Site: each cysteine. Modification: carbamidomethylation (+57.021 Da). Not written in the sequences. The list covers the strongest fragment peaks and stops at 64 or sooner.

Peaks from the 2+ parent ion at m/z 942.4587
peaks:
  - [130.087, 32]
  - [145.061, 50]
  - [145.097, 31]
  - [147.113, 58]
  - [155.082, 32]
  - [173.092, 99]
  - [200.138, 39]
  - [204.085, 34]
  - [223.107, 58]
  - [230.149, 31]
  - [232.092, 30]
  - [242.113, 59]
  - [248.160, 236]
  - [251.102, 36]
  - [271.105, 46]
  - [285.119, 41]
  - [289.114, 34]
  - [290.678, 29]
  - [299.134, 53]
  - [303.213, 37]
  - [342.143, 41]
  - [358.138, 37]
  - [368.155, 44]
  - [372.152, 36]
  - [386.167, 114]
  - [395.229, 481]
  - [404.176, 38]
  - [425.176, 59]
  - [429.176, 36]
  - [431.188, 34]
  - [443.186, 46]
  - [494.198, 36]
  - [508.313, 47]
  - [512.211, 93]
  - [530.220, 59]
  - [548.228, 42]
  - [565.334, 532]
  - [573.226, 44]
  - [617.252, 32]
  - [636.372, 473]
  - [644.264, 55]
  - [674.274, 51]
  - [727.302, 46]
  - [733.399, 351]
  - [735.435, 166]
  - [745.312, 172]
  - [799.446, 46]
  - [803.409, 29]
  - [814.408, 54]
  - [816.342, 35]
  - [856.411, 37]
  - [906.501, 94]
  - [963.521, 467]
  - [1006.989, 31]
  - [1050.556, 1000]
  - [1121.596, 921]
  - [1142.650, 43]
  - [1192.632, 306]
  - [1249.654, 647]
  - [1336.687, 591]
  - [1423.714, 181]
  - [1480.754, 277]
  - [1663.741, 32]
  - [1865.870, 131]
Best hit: ATSGSGSSGAASGGNVAGLFTK [0.99]
Mods: none
Formula: C77H126N24O31
Monoisotopic mass: 1882.9021 Da
Mass error: +0.4 ppm
Backbone bonds with an ion: 17 of 21
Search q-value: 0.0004
Protein: Hydroxysteroid dehydrogenase-like protein 2 (NEMVEDRAFT_v1g184356, A7S138)
Annotated peaks:
130.087	y1-NH3
145.061	int SG
145.097	a2
147.113	y1
155.082	b2-H2O
173.092	b2
230.149	y2-H2O
232.092	int SGS
242.113	b3-H2O
248.160	y2
289.114	int SGSG
299.134	b4-H2O
386.167	b5-H2O
395.229	y3
404.176	b5
443.186	b6-H2O
508.313	y4
530.220	b7-H2O
548.228	b7
565.334	y5
617.252	b8-H2O
636.372	y6
674.274	b9-H2O
735.435	y7
745.312	b10-H2O
816.342	b11-H2O
856.411	y20^2
906.501	y9
963.521	y10
1050.556	y11
1121.596	y12
1192.632	y13
1249.654	y14
1336.687	y15
1423.714	y16
1480.754	y17

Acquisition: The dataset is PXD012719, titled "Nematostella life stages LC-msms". Source species: Nematostella vectensis. Enzyme: trypsin. Instrument for these spectra: Q Exactive. The software merged each recognised isotope cluster into one peak at charge 1.